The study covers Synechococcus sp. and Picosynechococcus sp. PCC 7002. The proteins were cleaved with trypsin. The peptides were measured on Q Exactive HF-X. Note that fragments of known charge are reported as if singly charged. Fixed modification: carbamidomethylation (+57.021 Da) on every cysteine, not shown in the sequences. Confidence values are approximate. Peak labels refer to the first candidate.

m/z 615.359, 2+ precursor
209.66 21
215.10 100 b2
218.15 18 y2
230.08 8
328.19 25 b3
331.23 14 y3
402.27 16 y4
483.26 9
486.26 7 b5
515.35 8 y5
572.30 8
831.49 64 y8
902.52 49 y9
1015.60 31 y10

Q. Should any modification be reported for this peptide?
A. No, none.

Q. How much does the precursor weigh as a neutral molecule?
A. The m/z less the proton mass (1.00728), all multiplied by 2, is 1228.703 Da.

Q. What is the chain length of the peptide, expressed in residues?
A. Number of residues: 12.

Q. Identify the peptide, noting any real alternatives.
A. {"DVLASQTLALAK": 0.99}

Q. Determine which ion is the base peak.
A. m/z 215.10 is assigned as b2, that is, the first 2 residues (DV), charge 1+.

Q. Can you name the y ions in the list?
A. y2, y3, y4, y5, y8, y9 and y10.